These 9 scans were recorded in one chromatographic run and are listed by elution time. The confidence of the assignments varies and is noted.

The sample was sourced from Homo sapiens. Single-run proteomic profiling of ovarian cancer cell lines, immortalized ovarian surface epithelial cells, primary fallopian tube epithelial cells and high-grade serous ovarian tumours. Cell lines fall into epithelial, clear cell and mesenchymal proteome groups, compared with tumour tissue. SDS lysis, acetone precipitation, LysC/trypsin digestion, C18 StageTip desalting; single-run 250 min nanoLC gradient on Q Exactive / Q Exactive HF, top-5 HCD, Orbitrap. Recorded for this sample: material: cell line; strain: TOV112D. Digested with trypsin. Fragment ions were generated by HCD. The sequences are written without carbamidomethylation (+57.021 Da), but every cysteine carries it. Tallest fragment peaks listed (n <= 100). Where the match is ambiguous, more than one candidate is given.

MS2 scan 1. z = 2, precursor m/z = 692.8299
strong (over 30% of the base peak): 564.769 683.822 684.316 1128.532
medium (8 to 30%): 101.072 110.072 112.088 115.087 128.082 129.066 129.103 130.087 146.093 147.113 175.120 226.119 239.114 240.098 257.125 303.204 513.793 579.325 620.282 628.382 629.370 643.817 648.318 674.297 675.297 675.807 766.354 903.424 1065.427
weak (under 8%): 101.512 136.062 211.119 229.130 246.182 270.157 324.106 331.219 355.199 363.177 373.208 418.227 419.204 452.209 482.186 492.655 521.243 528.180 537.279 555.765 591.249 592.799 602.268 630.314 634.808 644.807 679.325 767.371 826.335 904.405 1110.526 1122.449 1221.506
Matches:
  QQPQHSSSSN[+0.9840]GVK	very strong, 99%
Chemical formula: C55H89N19O23 | Protein's organism: Homo sapiens
Fragment matches: 101.07 [a1], 110.07 [H immonium], 129.10 [y1-H2O], 130.09 [y1-NH3], 147.11 [y1], 226.12 [int QP], 229.13 [a2], 239.11 [b2-H2O], 240.10 [b2-NH3], 246.18 [y2], 257.13 [b2], 303.20 [y3], 363.18 [int PQH], 418.23 [y4], 452.21 [y9++], 555.77 [y11-H2O++], 564.77 [y11++], 602.27 [b5-NH3], 620.28 [y12-NH3++], 679.33 [y7], 683.82 [p-H2O++], 684.32 [p-NH3++], 766.35 [y8], 903.42 [y9], 1065.43 [b10-NH3], 1110.53 [y11-H2O], 1122.45 [b11-NH3], 1128.53 [y11], 1221.51 [b12-NH3]

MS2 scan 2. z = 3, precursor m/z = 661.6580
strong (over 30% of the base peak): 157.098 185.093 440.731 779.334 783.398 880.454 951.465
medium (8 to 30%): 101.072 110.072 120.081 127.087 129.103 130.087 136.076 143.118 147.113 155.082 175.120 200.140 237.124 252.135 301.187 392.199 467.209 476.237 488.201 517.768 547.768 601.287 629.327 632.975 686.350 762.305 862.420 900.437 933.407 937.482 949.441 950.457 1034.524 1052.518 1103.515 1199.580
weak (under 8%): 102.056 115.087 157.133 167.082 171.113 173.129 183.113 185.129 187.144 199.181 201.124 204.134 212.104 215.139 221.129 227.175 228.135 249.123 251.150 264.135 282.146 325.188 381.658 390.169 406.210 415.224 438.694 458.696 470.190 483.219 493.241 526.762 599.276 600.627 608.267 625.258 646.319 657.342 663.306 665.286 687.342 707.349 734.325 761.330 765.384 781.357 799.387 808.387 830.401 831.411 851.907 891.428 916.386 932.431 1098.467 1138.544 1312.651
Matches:
  GLPGPPGSN[+0.9840]GNPGPPGPSGSPGK	moderate, 80%
  GLPGPPGSNGN[+0.9840]PGPPGPSGSPGK	very weak, 15%
The doubt is over which residue is modified.
Protein's organism: Homo sapiens
Fragment matches, taking the likeliest candidate: 129.10 [y1-H2O], 130.09 [y1-NH3], 143.12 [a2], 147.11 [y1], 171.11 [b2], 204.13 [y2], 252.14 [int PGP], 301.19 [y3], 325.19 [b4], 406.21 [int PGPPG], 440.73 [y10++], 483.22 [int PGPSGS], 493.24 [int PGPPGS], 517.77 [y12++], 629.33 [y7], 686.35 [y8], 765.38 [y9-H2O], 783.40 [y9], 880.45 [y10], 937.48 [y11], 949.44 [b11], 1034.52 [y12], 1103.52 [b13]

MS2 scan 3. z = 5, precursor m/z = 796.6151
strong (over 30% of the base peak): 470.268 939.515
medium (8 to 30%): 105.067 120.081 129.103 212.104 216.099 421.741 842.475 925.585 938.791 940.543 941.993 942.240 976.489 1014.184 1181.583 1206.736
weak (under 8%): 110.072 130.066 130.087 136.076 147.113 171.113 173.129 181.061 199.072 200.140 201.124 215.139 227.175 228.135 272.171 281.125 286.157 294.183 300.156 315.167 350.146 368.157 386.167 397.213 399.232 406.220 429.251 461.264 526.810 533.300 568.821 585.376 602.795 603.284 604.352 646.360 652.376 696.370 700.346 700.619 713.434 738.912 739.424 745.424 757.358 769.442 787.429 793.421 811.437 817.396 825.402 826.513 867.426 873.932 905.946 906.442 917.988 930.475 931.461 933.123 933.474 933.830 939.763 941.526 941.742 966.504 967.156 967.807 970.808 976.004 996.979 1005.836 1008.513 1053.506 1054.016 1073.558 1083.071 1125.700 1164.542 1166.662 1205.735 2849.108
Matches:
  SQGTLIIHSEDPLTVKDPICAHGNDDLLPPVDRIDK	strong, 90%
Chemical formula: C172H280N48O58S | Protein's organism: Homo sapiens
Fragment matches: 110.07 [H immonium], 129.10 [y1-H2O], 130.09 [y1-NH3], 147.11 [y1], 173.13 [int TV-CO], 199.07 [b2-NH3], 201.12 [int TV], 215.14 [int TL], 216.10 [b2], 227.18 [int LI], 294.18 [int PPV], 315.17 [y5-NH3++], 421.74 [y7++], 461.26 [y8-H2O++], 470.27 [y8++], 526.81 [y9++], 646.36 [y5], 696.37 [b13++], 745.42 [y6], 787.43 [b15-H2O++], 842.48 [y7], 917.99 [b17++], 933.47 [y25+++], 938.79 [b26+++], 939.52 [y8], 966.50 [b18++], 976.49 [b27+++], 1014.18 [b28+++], 1164.54 [b11-NH3], 1181.58 [b11]

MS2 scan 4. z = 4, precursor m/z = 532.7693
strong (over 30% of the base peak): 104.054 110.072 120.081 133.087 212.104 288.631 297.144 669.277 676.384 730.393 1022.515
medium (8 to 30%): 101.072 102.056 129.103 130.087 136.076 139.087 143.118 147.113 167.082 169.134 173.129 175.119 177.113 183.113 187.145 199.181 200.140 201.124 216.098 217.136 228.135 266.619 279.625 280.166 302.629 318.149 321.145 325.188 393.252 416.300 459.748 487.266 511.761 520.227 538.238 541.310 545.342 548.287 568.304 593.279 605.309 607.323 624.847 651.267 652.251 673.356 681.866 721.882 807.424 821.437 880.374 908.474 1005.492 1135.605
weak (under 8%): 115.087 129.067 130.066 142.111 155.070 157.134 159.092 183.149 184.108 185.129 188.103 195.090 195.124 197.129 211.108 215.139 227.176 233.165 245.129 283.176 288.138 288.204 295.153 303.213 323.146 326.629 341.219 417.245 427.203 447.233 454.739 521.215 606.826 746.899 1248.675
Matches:
  GAGHTNMPNLLNTMMELRK	very strong, 99%
Chemical formula: C88H150N28O27S3 | Protein's organism: Homo sapiens
Fragment matches: 101.07 [a2], 102.06 [E immonium], 104.05 [M immonium], 110.07 [H immonium], 129.07 [b2], 129.10 [y1-H2O], 130.09 [y1-NH3], 147.11 [y1], 184.11 [int PN-CO], 188.10 [int TN-CO], 195.09 [int GH], 199.18 [int LL-CO], 200.14 [y3-NH3++], 212.10 [int PN], 216.10 [int TN], 227.18 [int LL], 228.14 [int NL], 295.15 [a4], 303.21 [y2], 323.15 [b4], 325.19 [int PNL], 326.63 [b7-NH3++], 341.22 [int NLL], 416.30 [y3], 454.74 [y7++], 487.27 [y12+++], 511.76 [y8++], 520.23 [b6-H2O], 521.22 [b6-NH3], 538.24 [b6], 545.34 [y4], 568.30 [y9++], 624.85 [y10++], 651.27 [b7-H2O], 652.25 [b7-NH3], 669.28 [b7], 673.36 [y11-NH3++], 676.38 [y5], 681.87 [y11++], 721.88 [y12-NH3++], 730.39 [y12++], 807.42 [y6], 880.37 [b9], 908.47 [y7], 1005.49 [y8-NH3], 1022.52 [y8], 1135.61 [y9], 1248.68 [y10]

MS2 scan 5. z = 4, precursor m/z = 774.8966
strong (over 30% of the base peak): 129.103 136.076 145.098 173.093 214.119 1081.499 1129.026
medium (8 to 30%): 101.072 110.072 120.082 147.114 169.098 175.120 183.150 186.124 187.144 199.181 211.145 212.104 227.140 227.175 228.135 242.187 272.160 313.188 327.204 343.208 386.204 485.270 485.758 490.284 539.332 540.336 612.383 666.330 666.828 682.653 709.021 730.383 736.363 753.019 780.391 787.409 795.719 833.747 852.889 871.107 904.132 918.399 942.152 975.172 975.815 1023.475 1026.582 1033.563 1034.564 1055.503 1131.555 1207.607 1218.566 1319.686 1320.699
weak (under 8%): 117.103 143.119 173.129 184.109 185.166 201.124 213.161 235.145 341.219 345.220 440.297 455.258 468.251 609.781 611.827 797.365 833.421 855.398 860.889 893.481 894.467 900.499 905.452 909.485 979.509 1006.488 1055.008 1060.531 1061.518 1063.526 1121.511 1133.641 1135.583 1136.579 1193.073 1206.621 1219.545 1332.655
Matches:
  TAVNVLLKPNPLDQTCIHPESYDIAMR with an M+1 precursor	moderate, 70%
  TAVNVLLKPN[+0.9840]PLDQTCIHPESYDIAMR	very weak, 10%
  TAVN[+0.9840]VLLKPNPLDQTCIHPESYDIAMR	very weak, 10%
Protein's organism: Homo sapiens
Fragment matches, taking the likeliest candidate: 101.07 [Q immonium], 110.07 [H immonium], 136.08 [Y immonium], 145.10 [a2], 173.09 [b2], 175.12 [y1], 183.15 [int PL-CO], 184.11 [int PN-CO], 185.17 [int VL-CO], 186.12 [int VN-CO], 199.18 [int LL-CO], 211.15 [int PL], 212.10 [int PN], 213.16 [int VL], 214.12 [int VN], 227.18 [int LL], 242.19 [int LK], 272.16 [b3], 313.19 [int VNV], 327.20 [int NVL], 386.20 [b4], 468.25 [b5-NH3], 485.27 [b5], 490.28 [y4], 609.78 [y10++], 666.33 [y11++], 666.83 [y11++ M+1], 682.65 [y17+++], 753.02 [y19+++], 795.72 [y20+++], 833.42 [y21+++], 855.40 [y7], 860.89 [y14++], 871.11 [y22+++], 904.13 [y23+++], 918.40 [y15++], 942.15 [y24+++], 975.17 [y25+++], 1023.48 [y17++], 1081.50 [y9], 1129.03 [y19++], 1193.07 [y20++], 1218.57 [y10]

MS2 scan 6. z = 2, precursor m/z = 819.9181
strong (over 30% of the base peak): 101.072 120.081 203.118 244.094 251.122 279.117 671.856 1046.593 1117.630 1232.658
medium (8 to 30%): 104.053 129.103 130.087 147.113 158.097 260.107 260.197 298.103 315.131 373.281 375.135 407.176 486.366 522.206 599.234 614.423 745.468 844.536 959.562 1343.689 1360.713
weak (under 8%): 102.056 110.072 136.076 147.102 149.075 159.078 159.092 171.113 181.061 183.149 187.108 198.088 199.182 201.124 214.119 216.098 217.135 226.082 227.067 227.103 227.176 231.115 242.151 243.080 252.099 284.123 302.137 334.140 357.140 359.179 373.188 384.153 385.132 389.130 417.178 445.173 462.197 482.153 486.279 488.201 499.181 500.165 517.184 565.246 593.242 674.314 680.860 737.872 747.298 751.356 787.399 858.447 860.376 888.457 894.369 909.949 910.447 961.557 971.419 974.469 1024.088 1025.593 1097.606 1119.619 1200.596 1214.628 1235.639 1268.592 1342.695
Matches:
  FMQDASDVMQLLLK	moderate, 80%
  FMQDASN[+0.9840]VMQLLLK	very weak, 10%
The evidence is split between these peptides.
Fragment matches, taking the likeliest candidate: 101.07 [Q immonium], 104.05 [M immonium], 120.08 [F immonium], 129.10 [y1-H2O], 130.09 [y1-NH3], 147.11 [y1], 159.08 [int AS], 199.18 [int LL-CO], 216.10 [int QD-CO], 227.18 [int LL], 231.12 [int VM], 242.15 [int QL], 244.09 [int QD], 251.12 [a2], 260.11 [int MQ], 260.20 [y2], 279.12 [b2], 284.12 [int SDV-H2O], 302.14 [int SDV], 315.13 [int QDA], 359.18 [int VMQ], 373.19 [int MQL], 373.28 [y3], 375.14 [int MQD], 389.13 [int DASD], 407.18 [b3], 486.28 [int MQLL], 486.37 [y4], 522.21 [b4], 565.25 [a5], 593.24 [b5], 614.42 [y5], 671.86 [y12-H2O++], 680.86 [y12++], 737.87 [y13-NH3++], 745.47 [y6], 844.54 [y7], 894.37 [b8], 959.56 [y8], 1046.59 [y9], 1117.63 [y10], 1232.66 [y11], 1342.70 [y12-H2O], 1343.69 [y12-NH3], 1360.71 [y12]

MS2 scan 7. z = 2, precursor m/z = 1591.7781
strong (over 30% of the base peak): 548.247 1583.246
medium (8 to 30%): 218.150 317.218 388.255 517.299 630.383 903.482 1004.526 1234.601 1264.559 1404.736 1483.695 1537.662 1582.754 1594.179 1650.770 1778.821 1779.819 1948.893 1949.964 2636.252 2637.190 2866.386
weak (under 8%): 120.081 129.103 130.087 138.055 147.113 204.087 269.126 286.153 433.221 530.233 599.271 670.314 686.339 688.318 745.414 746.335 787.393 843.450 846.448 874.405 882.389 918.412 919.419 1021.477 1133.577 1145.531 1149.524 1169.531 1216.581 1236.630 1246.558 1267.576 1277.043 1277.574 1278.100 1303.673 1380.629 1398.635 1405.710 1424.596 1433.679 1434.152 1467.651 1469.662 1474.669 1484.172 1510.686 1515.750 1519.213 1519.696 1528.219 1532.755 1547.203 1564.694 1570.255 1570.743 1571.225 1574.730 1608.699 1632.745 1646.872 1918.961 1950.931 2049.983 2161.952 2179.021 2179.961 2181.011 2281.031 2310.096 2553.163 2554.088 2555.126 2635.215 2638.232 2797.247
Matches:
  ERFDPTQFQDCIIQGLTETGTDLEAVAK	very strong, 99%
Chemical formula: C137H216N36O49S | Protein's organism: Homo sapiens
Fragment matches: 120.08 [F immonium], 129.10 [y1-H2O], 130.09 [y1-NH3], 147.11 [y1], 218.15 [y2], 269.13 [b2-NH3], 286.15 [b2], 317.22 [y3], 388.26 [y4], 433.22 [b3], 517.30 [y5], 530.23 [b4-H2O], 548.25 [b4], 630.38 [y6], 745.41 [y7], 746.34 [b6], 846.45 [y8], 874.41 [b7], 903.48 [y9], 918.41 [b15++], 1004.53 [y10], 1021.48 [b8], 1133.58 [y11], 1149.52 [b9], 1234.60 [y12], 1246.56 [b10-H2O], 1264.56 [b10], 1404.74 [y14], 1424.60 [b11], 1433.68 [b25++], 1474.67 [b26-NH3++], 1515.75 [y15-NH3], 1532.76 [y15], 1537.66 [b12], 1582.75 [p-H2O++], 1583.25 [p-NH3++], 1632.75 [b13-H2O], 1650.77 [b13], 1778.82 [b14], 1779.82 [b14 M+1], 1918.96 [y18], 1948.89 [b16], 2049.98 [b17], 2161.95 [b18-NH3], 2179.02 [b18], 2553.16 [b22]

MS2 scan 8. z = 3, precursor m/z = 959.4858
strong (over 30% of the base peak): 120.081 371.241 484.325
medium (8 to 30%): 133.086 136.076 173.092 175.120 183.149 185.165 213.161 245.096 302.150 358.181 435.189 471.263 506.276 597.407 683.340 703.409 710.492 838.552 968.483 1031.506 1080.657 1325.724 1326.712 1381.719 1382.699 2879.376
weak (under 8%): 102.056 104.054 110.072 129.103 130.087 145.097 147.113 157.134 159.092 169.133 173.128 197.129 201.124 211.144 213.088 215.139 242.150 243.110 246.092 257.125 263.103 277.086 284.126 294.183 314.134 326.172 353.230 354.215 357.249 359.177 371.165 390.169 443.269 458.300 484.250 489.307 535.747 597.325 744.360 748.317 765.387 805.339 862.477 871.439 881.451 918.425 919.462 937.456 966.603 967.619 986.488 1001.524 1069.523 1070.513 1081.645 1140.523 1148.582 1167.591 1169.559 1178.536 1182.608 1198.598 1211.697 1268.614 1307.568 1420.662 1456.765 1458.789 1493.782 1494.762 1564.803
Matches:
  ATFDPDTGLLM[+15.9949]EIMNMNQQLLLPVR	very strong, 99%
Chemical formula: C125H206N32O39S3 | Protein's organism: Homo sapiens
Fragment matches: 102.06 [E immonium], 104.05 [M immonium], 120.08 [F immonium], 145.10 [a2], 169.13 [int PV-CO], 173.09 [b2], 175.12 [y1], 183.15 [int LP-CO], 197.13 [int PV], 211.14 [int LP], 213.09 [int DP], 242.15 [int QL], 243.11 [int NQ], 246.09 [int MN], 257.13 [int QQ], 263.10 [int FD], 277.09 [int M[+15.9949]E], 302.15 [b3-H2O], 314.13 [int PDT], 353.23 [y3-H2O], 354.22 [y3-NH3], 359.18 [int IMN], 371.17 [int NQQ], 371.24 [y3], 390.17 [int LM[+15.9949]E], 435.19 [b4], 484.25 [int NQQL], 484.33 [y4], 597.33 [int PDTGLL], 597.41 [y5], 710.49 [y6], 748.32 [b7], 805.34 [b8], 838.55 [y7], 918.43 [b9], 966.60 [y8], 1031.51 [b10], 1080.66 [y9], 1178.54 [b11], 1211.70 [y10], 1307.57 [b12], 1325.72 [y11], 1420.66 [b13], 1456.77 [y12]

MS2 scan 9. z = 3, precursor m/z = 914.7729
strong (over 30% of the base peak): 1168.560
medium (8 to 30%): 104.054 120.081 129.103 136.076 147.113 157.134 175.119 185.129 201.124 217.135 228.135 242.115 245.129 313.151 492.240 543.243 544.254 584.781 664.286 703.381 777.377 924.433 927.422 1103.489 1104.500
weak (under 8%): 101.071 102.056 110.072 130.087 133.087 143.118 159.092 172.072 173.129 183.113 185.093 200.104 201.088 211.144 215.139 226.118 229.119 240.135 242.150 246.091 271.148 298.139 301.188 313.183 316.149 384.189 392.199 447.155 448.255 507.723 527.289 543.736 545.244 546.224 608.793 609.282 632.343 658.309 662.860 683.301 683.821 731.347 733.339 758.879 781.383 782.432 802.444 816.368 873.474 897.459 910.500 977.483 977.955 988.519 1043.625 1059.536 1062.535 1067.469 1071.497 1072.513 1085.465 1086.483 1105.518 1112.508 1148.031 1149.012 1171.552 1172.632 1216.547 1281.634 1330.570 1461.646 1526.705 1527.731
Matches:
  VTDIDNSAESAINMLPFFIGDWMR	very strong, 99%
Chemical formula: C122H184N30O38S2 | Protein's organism: Homo sapiens
Fragment matches: 102.06 [E immonium], 104.05 [M immonium], 120.08 [F immonium], 157.13 [int AI-CO], 159.09 [W immonium], 173.13 [a2], 175.12 [y1], 183.11 [b2-H2O], 185.13 [int AI], 201.09 [int AE], 201.12 [b2], 211.14 [int LP], 217.14 [int ML-CO], 228.14 [int IN], 229.12 [int DI], 245.13 [int ML], 246.09 [int NM], 298.14 [b3-H2O], 316.15 [b3], 492.24 [y3], 544.25 [b5], 584.78 [y9++], 658.31 [b6], 664.29 [y5], 777.38 [y6], 816.37 [b8], 924.43 [y7], 927.42 [b9-H2O], 1071.50 [y8], 1085.47 [b11-H2O], 1103.49 [b11], 1104.50 [b11 M+1], 1149.01 [y20-NH3++], 1168.56 [y9], 1216.55 [b12], 1281.63 [y10], 1461.65 [b14], 1526.71 [y12]